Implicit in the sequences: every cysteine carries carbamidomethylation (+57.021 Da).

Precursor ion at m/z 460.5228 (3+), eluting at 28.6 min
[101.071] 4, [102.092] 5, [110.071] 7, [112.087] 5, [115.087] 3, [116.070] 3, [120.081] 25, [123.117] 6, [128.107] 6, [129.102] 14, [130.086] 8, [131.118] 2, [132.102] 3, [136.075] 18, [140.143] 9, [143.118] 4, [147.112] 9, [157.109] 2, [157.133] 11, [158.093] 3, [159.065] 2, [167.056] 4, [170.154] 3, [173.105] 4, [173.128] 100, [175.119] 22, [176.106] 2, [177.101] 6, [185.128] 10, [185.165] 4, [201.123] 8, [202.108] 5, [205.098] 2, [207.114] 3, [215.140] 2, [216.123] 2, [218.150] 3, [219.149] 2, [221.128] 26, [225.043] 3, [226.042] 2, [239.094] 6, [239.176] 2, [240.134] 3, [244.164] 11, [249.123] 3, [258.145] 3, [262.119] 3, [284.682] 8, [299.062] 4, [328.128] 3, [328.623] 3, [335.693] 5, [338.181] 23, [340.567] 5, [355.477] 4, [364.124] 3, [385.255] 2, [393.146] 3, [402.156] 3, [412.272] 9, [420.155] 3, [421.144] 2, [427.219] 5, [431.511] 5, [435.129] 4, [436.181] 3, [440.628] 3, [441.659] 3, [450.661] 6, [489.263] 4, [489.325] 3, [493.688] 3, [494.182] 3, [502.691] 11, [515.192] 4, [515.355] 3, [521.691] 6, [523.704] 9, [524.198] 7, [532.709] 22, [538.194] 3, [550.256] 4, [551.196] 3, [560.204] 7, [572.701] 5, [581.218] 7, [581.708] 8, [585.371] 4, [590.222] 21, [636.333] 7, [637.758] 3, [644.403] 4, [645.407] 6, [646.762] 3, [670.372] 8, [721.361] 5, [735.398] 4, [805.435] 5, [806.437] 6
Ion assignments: y1 = 175.119 | y2 = 338.181 | y6++ = 402.156 | y8++ = 532.709 | y8+++ = 355.477 | y9++ = 590.222 | y10++ = 646.762 | y10+++ = 431.511 | b2 = 201.123 | y1-H2O = 157.109 | y1-NH3 = 158.093 | y6-H2O++ = 393.146 | y7-NH3++ = 450.661 | y8-H2O++ = 523.704 | y8-NH3++ = 524.198 | y9-H2O++ = 581.218 | y9-NH3++ = 581.708 | y10-H2O++ = 637.758 | a2 = 173.128 | int(FN) = 262.119 | Imm-Q = 101.071 | Imm-R-NH3 = 112.087 | Imm-F = 120.081 | Imm-Y = 136.075
Peptide call: SLDFNSQPDYR with a calcium ion in place of two protons (+37.947 Da); the site is not settled
Confidence: 0.90
Protein match: Ketol-acid reductoisomerase, mitochondrial (DASC09_019000, A0AAV5QJB1)

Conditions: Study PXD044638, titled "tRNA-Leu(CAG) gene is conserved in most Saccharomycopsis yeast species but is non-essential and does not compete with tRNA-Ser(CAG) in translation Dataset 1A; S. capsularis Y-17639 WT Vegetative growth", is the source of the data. The sample was obtained from Saccharomycopsis capsularis. Sample conditions: strain: NRRL Y-17639; genotype: wild type; material: cells; medium: YPD agar; time: vegetative growth, 3 days. The digestion used trypsin. Precursors were fragmented using HCD; instrument: Q Exactive.